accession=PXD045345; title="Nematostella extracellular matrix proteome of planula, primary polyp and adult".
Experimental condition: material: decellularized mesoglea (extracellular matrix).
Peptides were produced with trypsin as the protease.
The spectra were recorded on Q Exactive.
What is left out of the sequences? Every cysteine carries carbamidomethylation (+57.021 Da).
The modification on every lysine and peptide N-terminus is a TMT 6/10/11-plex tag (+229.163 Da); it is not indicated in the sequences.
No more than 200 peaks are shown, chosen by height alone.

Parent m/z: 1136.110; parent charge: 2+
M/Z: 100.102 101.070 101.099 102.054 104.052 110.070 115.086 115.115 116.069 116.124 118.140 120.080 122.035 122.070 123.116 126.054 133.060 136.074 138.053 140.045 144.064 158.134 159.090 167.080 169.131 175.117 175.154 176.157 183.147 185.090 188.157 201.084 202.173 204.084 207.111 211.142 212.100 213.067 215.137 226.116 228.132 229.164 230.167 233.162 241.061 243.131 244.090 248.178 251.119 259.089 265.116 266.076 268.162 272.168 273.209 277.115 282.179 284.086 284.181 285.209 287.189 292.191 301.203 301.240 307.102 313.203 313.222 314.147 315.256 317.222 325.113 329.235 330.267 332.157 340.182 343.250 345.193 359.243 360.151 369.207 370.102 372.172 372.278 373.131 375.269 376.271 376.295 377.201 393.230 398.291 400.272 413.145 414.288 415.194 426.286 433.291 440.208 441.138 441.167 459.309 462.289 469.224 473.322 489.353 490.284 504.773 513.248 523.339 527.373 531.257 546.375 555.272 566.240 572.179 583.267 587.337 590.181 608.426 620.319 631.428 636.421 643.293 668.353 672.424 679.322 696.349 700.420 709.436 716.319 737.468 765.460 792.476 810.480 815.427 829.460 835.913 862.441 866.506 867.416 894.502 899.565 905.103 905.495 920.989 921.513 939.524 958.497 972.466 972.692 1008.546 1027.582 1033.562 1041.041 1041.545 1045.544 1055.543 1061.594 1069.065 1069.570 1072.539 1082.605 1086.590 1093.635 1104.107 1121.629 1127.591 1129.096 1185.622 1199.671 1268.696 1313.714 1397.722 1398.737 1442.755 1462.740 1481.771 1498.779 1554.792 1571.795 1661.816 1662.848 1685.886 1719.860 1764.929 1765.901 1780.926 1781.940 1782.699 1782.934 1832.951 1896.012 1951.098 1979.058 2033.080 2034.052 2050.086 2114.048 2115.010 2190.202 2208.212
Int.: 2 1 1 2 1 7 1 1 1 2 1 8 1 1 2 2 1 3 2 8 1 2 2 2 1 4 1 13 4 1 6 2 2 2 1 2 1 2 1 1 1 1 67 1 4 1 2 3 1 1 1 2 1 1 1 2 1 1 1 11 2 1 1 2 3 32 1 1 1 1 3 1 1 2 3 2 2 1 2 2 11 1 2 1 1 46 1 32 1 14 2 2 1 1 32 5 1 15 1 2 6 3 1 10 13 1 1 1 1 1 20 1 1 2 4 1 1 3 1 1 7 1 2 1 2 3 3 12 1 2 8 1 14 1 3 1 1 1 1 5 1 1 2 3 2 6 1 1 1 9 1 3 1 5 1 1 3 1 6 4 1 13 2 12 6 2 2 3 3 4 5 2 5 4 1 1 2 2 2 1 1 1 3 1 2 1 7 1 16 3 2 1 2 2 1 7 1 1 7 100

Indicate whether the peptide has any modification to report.
Yes. Modification(s): oxidation on M1.

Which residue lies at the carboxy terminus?
Lysine (K)

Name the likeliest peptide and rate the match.
M(ox)LPLEENIFETYGIK - 99%

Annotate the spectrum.
Imm-E: 102.054
Imm-M: 104.052
Imm-F: 120.080
Imm-Y: 136.074
tag ion: 230.167
PLE internal: 340.182
y1-NH3: 359.243
LEE internal: 372.172
EEN internal: 373.131
y1: 376.271
b1: 377.201
b2-CH4SO: 426.286
a2: 462.289
PLEE internal: 469.224
y2: 489.353
b2: 490.284
b3-CH4SO: 523.339
y3: 546.375
PLEEN internal: 583.267
b3: 587.337
b4-CH4SO: 636.421
a4: 672.424
PLEENI internal: 696.349
b4: 700.420
y4: 709.436
b5-CH4SO: 765.460
y5-H2O: 792.476
y5: 810.480
b5: 829.460
b6-CH4SO: 894.502
y6-H2O: 921.513
y6: 939.524
b6: 958.497
b7-CH4SO: 1008.546
y7-NH3: 1069.570
b7: 1072.539
y7: 1086.590
prec-CH4SO²⁺: 1104.107
b8-CH4SO: 1121.629
prec-NH3²⁺: 1127.591
b8: 1185.622
y8: 1199.671
b9-CH4SO: 1268.696
y9: 1313.714
y10: 1442.755
b11-CH4SO: 1498.779
y11: 1571.795
y13: 1781.940